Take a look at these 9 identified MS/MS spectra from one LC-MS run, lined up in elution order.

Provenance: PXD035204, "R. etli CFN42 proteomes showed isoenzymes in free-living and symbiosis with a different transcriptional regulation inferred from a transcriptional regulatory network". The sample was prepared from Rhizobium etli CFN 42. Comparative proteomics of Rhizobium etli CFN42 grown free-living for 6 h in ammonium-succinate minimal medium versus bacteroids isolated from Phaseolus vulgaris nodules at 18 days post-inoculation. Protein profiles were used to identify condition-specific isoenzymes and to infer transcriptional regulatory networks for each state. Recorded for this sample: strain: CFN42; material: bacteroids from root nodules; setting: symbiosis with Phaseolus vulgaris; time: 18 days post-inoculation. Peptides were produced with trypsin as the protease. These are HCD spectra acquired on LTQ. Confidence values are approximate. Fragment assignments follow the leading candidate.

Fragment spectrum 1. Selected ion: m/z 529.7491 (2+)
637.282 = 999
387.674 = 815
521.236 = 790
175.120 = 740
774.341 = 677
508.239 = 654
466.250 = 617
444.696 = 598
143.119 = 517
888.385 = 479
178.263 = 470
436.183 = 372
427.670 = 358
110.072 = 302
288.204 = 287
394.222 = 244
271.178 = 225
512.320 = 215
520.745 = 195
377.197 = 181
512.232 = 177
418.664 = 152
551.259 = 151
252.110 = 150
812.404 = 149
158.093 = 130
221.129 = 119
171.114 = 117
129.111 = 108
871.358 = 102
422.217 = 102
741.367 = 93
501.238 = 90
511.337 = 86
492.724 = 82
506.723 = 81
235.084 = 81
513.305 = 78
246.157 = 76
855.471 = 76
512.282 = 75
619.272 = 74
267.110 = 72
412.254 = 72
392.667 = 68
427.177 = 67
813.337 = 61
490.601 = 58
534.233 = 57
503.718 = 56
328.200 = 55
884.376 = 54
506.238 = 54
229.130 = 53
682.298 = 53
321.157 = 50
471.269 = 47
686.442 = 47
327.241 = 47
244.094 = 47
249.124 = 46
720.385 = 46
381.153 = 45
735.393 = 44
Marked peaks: y1 = 175.120 | y2 = 246.157 | y3 = 377.197 | y4 = 508.239 | y5 = 637.282 | y6 = 774.341 | y6^2+ = 387.674 | y7 = 888.385 | y7^2+ = 444.696 | y8^2+ = 501.238 | b2 = 171.114 | b4 = 422.217 | b5 = 551.259 | b6 = 682.298 | b7 = 813.337 | b8 = 884.376 | y1-17 = 158.093 | y2-17 = 229.130 | y5-18 = 619.272 | y7-17 = 871.358 | y7-17^2+ = 436.183 | y8-17^2+ = 492.724 | b5-17 = 534.233 | a2 = 143.119 | a4 = 394.222 | prec-18^2+ = 520.745 | prec-17^2+ = 521.236 | internal-NH = 252.110 | internal-HE = 267.110 | internal-NHE = 381.153 | imm. H = 110.072
Sequence: GLNHEMMAR (prob. 0.99)
Precursor neutral mass: 1057.484 Da

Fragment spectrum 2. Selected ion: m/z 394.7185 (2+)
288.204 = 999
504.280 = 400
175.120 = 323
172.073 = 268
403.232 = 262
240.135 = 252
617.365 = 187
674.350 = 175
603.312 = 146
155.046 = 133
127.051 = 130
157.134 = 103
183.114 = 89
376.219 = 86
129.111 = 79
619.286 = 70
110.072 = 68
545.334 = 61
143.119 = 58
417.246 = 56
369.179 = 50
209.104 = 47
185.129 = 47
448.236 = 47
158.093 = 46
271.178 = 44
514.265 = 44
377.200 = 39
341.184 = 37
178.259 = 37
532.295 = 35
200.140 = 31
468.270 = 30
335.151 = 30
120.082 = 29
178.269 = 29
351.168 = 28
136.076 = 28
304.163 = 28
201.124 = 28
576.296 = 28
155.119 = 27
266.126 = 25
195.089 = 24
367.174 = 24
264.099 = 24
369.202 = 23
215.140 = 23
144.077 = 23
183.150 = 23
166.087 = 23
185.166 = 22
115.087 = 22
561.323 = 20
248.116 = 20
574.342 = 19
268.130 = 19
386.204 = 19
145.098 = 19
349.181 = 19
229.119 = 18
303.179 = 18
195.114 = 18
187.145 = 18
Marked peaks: y1 = 175.120 | y2 = 288.204 | y3 = 403.232 | y4 = 504.280 | y5 = 617.365 | b2 = 172.073 | b4 = 386.204 | y1-17 = 158.093 | y2-17 = 271.178 | b2-17 = 155.046 | b3-17 = 268.130 | b4-17 = 369.179 | a2 = 144.077 | internal-IT-28 = 187.145 | internal-DI-28 = 201.124 | internal-IT = 215.140 | internal-DI = 229.119
Sequence: GNITDIR (prob. 0.99)
Precursor neutral mass: 787.422 Da

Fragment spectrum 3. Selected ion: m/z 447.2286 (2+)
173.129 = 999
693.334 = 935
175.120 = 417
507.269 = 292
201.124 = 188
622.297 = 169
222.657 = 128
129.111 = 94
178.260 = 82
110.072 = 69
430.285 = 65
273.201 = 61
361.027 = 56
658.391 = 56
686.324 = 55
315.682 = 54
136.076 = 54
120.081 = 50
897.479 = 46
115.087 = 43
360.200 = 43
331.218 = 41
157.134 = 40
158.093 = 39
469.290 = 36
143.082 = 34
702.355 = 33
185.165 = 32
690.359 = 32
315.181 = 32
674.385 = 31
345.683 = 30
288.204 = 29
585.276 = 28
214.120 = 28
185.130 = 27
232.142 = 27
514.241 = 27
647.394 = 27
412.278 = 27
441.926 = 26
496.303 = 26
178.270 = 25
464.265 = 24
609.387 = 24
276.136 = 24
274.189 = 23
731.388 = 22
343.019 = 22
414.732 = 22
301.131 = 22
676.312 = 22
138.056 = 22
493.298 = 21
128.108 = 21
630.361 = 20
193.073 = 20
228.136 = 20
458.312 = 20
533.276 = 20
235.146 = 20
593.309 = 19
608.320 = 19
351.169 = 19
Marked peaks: y1 = 175.120 | y2 = 232.142 | y3 = 360.200 | y4 = 507.269 | y5 = 622.297 | y6 = 693.334 | b2 = 201.124 | y1-17 = 158.093 | y6-17 = 676.312 | a2 = 173.129 | internal-IA-28 = 157.134 | internal-IA = 185.130 | internal-FQ = 276.136 | imm. F = 120.081
Sequence: SIADFQGR (prob. 0.99)
Precursor neutral mass: 892.443 Da

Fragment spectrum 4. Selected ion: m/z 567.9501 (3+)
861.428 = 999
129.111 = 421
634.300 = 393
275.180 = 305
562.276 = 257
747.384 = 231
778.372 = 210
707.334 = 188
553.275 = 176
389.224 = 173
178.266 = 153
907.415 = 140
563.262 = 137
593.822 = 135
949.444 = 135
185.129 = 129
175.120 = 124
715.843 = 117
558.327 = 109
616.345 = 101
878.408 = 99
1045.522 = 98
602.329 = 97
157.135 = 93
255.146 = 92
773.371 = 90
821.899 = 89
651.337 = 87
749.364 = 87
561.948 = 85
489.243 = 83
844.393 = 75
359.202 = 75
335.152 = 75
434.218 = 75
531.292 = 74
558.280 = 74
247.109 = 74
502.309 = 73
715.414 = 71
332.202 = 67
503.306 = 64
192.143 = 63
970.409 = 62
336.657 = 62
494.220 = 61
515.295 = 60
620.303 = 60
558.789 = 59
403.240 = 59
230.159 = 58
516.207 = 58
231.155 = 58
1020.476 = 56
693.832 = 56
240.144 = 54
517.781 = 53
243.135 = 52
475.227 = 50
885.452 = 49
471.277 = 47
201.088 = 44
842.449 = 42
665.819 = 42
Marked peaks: y1 = 175.120 | y5 = 515.295 | y6 = 616.345 | y7 = 715.414 | y10^2+ = 593.822 | y11^2+ = 651.337 | y13^2+ = 773.371 | b4 = 516.207 | b5^2+ = 336.657 | b7^2+ = 494.220 | b12^2+ = 715.843 | y2-17 = 255.146 | b7-17 = 970.409 | prec-18^3+ = 561.948 | prec-17^3+ = 562.276
Sequence: RDEDRWEVTAATPR (prob. 0.99)
Precursor neutral mass: 1700.828 Da

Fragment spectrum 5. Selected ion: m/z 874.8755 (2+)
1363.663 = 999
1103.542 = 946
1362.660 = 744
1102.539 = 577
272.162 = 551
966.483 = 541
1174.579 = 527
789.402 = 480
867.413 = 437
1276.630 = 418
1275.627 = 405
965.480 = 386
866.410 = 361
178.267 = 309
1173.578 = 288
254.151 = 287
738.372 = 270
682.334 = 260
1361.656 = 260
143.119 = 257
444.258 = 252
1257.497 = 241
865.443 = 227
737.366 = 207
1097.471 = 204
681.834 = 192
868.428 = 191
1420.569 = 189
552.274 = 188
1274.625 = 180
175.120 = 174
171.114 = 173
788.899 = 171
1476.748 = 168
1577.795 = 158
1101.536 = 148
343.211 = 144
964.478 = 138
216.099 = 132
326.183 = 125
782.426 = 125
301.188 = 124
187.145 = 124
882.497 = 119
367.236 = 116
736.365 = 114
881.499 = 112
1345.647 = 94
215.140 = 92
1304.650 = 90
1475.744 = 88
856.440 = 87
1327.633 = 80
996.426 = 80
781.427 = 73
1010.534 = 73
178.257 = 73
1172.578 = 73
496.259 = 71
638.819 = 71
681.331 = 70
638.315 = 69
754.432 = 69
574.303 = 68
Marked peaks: y1 = 175.120 | y8 = 996.426 | y9 = 1097.471 | y10 = 1257.497 | y11 = 1420.569 | b3 = 216.099
Sequence: TGGIYC(+57.02)TQC(+57.02)EAEGFR (prob. 0.90)
Precursor neutral mass: 1747.736 Da

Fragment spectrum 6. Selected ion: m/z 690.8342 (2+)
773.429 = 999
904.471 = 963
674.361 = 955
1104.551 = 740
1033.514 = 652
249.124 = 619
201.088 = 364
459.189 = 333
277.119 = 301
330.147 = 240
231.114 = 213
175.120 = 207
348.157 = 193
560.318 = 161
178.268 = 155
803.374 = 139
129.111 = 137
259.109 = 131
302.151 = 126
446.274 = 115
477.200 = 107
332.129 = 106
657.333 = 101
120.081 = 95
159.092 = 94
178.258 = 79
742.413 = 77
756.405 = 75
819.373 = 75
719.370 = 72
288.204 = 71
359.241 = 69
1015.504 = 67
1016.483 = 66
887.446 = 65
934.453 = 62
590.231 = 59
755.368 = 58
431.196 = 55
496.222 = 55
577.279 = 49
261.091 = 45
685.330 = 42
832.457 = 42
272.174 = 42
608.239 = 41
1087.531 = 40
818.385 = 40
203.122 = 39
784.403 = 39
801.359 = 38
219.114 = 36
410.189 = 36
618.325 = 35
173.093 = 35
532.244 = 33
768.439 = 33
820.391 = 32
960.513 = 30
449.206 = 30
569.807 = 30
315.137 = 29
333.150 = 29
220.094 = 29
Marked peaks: y1 = 175.120 | y2 = 288.204 | y3 = 359.241 | y4 = 446.274 | y5 = 560.318 | y6 = 674.361 | y7 = 773.429 | y8 = 904.471 | y9 = 1033.514 | y10 = 1104.551 | b2 = 277.119 | b3 = 348.157 | b4 = 477.200 | b5 = 608.239 | y6-17 = 657.333 | y7-17 = 756.405 | y8-17 = 887.446 | y9-18 = 1015.504 | y9-17 = 1016.483 | y10-17 = 1087.531 | b2-18 = 259.109 | b3-18 = 330.147 | b4-18 = 459.189 | b5-18 = 590.231 | a2 = 249.124 | a4 = 449.206 | internal-AE-28 = 173.093 | internal-AE = 201.088 | internal-FA = 219.114 | internal-EM = 261.091 | internal-AEM = 332.129 | internal-AEMV = 431.196 | imm. F = 120.081
Sequence: EFAEMVNNSALR (prob. 0.99)
Precursor neutral mass: 1379.654 Da

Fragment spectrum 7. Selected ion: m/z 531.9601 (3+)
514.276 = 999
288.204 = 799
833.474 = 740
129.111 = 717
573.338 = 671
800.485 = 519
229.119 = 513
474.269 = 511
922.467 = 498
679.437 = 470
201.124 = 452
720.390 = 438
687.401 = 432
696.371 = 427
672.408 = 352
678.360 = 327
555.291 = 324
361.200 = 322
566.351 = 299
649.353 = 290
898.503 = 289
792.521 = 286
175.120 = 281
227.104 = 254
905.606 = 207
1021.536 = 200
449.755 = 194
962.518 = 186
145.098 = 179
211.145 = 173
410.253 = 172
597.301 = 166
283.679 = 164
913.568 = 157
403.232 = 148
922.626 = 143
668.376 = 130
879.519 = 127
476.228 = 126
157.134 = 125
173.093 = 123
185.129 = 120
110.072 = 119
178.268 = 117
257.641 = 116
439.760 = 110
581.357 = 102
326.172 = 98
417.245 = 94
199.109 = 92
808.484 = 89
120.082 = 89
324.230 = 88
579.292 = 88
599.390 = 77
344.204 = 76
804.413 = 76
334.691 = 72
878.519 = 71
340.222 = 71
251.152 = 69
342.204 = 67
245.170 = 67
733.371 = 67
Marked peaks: y1 = 175.120 | y2 = 288.204 | y3 = 403.232 | y4 = 474.269 | y5 = 573.338 | y6 = 672.408 | y8 = 898.503 | y8^2+ = 449.755 | b2 = 173.093 | b6 = 597.301 | b7 = 696.371 | b9 = 922.467 | b10 = 1021.536 | b6-18 = 579.292 | b7-18 = 678.360 | a2 = 145.098 | a7 = 668.376 | internal-VPE = 326.172 | imm. H = 110.072
Sequence: TALSHSVPEVVADLR (prob. 0.99)
Precursor neutral mass: 1592.858 Da

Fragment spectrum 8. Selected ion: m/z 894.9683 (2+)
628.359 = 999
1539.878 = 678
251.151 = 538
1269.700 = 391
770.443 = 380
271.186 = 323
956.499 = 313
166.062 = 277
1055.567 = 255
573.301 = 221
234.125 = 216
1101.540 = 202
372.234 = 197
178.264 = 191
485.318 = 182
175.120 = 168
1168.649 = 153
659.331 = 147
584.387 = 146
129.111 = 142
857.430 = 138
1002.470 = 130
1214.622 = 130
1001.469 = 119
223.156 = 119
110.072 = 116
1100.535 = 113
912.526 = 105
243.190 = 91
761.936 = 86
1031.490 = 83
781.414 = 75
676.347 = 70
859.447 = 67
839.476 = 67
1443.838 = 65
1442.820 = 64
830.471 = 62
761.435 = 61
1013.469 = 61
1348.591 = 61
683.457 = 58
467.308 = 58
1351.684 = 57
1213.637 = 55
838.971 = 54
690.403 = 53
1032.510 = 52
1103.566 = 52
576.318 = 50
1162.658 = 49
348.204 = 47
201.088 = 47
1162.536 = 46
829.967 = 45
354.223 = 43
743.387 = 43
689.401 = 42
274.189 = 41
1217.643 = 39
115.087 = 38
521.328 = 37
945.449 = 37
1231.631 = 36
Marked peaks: y1 = 175.120 | y5 = 573.301 | y10 = 1001.469 | y11 = 1100.535 | b5 = 576.318 | b6 = 689.401 | b15^2+ = 743.387 | imm. H = 110.072 | y10 M+1 = 1002.470
Sequence: DLPIHLVGGAQDPATER (prob. 0.90)
Precursor neutral mass: 1787.922 Da

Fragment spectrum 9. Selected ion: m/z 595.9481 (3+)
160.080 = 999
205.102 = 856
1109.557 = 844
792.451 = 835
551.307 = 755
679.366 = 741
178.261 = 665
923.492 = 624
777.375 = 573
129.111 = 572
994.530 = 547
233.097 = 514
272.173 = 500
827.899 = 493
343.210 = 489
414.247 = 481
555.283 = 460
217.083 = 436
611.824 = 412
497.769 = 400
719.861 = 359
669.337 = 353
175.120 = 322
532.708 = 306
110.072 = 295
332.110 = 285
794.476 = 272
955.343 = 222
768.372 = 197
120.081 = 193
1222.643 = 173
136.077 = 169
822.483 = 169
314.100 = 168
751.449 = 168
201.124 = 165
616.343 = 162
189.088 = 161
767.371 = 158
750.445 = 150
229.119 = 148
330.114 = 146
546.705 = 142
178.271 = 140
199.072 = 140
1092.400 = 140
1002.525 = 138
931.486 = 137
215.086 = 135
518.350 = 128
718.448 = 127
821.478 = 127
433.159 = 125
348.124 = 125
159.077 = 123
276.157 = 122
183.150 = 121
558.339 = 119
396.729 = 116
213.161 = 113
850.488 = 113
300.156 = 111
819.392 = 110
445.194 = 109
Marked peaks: y1 = 175.120 | y2 = 272.173 | y3 = 343.210 | y4 = 414.247 | y5 = 551.307 | y5^2+ = 276.157 | y6 = 679.366 | y7 = 792.451 | y7^2+ = 396.729 | y8 = 923.492 | y9 = 994.530 | y9^2+ = 497.769 | y10 = 1109.557 | y10^2+ = 555.283 | y11 = 1222.643 | y11^2+ = 611.824 | y12^2+ = 669.337 | y13^2+ = 719.861 | y14^2+ = 777.375 | y15^2+ = 827.899 | b2 = 233.097 | b3 = 348.124 | y14-18^2+ = 768.372 | y15-17^2+ = 819.392 | b2-18 = 215.086 | b3-18 = 330.114 | a2 = 205.102 | internal-TD-28 = 189.088 | internal-TD-18 = 199.072 | internal-DL-28 = 201.124 | internal-TD = 217.083 | internal-DL = 229.119 | internal-LDA = 300.156 | internal-DTD-18 = 314.100 | internal-DTD = 332.110 | internal-TDTD = 433.159 | internal-DTDL = 445.194 | imm. H = 110.072
Sequence: MTDTDLDAMLQHAAPR (prob. 0.99)
Precursor neutral mass: 1784.822 Da